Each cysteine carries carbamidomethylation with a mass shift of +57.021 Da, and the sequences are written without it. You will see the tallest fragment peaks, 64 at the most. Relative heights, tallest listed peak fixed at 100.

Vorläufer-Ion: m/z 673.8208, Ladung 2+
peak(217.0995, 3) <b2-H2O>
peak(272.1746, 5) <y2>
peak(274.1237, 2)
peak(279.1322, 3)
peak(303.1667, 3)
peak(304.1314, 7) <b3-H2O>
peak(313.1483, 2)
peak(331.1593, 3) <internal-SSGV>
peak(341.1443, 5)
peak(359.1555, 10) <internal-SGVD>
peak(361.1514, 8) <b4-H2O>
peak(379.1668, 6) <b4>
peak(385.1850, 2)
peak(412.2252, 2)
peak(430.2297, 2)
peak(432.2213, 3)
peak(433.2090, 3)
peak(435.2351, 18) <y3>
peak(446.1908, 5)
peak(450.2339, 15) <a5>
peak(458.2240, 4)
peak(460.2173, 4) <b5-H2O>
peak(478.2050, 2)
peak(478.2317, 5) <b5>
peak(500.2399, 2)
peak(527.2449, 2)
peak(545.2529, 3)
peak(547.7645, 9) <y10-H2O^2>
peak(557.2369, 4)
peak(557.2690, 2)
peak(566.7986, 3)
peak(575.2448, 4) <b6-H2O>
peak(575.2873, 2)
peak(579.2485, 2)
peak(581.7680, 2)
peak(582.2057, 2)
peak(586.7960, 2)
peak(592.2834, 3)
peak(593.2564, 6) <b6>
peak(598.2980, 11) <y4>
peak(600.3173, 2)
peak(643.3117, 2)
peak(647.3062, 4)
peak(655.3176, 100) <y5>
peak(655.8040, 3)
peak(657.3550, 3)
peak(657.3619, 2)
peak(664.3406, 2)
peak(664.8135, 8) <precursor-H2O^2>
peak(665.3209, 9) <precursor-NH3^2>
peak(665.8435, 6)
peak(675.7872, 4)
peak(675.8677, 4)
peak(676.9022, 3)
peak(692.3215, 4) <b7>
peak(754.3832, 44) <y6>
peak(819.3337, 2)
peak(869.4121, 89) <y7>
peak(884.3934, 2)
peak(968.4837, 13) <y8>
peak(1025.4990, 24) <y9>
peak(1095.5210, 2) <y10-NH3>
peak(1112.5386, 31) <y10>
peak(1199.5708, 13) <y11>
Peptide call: FSSGVDVGYYPR (very high, 99%)
Formula: C62H87N15O19
Monoisotopic mass: 1345.6303 Da
Bonds covered: 10 of 11
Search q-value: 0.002
Measured neutral mass: 1345.627 Da
Order not fixed by the main ion series: P11-R12

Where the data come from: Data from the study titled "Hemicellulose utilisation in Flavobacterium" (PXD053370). Material from Flavobacterium sp. F52 was analysed. Sample details: strain: DSM2064 (UW101); material: whole cells; medium: minimal A medium with xyloglucan. For digestion, trypsin was used. Tandem mass spectra were obtained on Orbitrap Fusion.